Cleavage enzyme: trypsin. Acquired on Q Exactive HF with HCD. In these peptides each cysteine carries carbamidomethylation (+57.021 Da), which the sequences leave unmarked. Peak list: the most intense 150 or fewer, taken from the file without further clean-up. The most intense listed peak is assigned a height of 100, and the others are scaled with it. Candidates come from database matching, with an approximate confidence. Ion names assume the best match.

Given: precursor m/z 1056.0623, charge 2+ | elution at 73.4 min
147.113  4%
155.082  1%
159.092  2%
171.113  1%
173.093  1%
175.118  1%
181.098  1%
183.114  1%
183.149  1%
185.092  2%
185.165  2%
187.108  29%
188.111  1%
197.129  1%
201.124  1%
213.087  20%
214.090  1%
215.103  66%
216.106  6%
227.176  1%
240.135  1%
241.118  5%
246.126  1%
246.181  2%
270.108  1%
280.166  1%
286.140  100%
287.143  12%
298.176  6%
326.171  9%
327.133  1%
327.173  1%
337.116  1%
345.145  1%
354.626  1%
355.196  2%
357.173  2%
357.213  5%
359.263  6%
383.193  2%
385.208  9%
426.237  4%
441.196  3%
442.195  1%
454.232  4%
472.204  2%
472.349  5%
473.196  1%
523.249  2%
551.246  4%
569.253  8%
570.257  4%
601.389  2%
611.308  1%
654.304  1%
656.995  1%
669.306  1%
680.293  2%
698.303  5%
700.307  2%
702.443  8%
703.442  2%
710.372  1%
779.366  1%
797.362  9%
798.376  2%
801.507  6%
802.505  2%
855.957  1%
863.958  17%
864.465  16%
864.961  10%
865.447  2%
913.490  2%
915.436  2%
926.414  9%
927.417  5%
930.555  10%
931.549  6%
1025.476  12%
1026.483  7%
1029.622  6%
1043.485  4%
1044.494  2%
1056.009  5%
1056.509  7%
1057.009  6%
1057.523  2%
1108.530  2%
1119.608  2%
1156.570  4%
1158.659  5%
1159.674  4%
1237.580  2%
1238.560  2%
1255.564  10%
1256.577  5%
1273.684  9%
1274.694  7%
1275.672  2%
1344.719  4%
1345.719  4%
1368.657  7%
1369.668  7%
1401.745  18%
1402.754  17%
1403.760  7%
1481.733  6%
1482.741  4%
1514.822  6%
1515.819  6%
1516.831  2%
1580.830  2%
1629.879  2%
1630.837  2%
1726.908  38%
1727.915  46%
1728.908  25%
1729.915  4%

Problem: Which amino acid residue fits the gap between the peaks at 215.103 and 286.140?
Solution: Between the peaks lies a gap of 71.037, matching alanine (A), for which the residue mass is 71.037.

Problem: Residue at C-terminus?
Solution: Lysine, symbol K.

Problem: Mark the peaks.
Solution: 286.140 b3, 215.103 b2, 1727.915 y16 isotope, 1726.908 y16, 187.108 a2, 1728.908 y16 2nd isotope, 213.087 internal PD, 1401.745 y13, 1402.754 y13 isotope, 863.958 y16++, 864.465 y16++ isotope, 287.143 b3 isotope, 930.555 y8, 864.961 y16++ 2nd isotope, 1273.684 y11, 385.208 b4, 326.171 internal PDI, 569.253 internal PDIGAD, 702.443 y6, 1403.760 y13 2nd isotope, 1274.694 y11 isotope, 216.106 b2 isotope, 801.507 y7, 1029.622 y9, 1514.822 y14, 359.263 y3, 1515.819 y14 isotope, 357.213 a4, 1158.659 y10, 472.349 y4, 570.257 internal PDIGAD isotope, 454.232 internal PDIGA, 1729.915 y16 3rd isotope, 1344.719 y12, 147.113 y1, 1345.719 y12 isotope, 185.092 internal PD-CO, 802.505 y7 isotope, 703.442 y6 isotope, 913.490 y17++, 383.193 internal AVPD, 246.181 y2, 1629.879 y15, 601.389 y5, 1516.831 y14 2nd isotope, 214.090 internal PD isotope, 188.111 a2 isotope, 710.372 b7, 171.113 internal VA, 227.176 internal IL, 327.173 internal PDI isotope, 201.124 internal VT, 183.114 internal VT-H2O, 197.129 internal VP

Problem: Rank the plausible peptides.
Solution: DVAVPDIGADEVEVTEILVK
ID confidence: 0.99
Alternative assignments: nothing close

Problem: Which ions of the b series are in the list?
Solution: b2, b3, b4 and b7.

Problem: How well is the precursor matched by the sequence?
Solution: That is an error of +2.6 ppm, since the calculated m/z is 1056.0595.

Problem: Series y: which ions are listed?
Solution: y1, y2, y3, y4, y5, y6, y7, y8, y9, y10, y11, y12, y13, y14, y15, y16 and y17.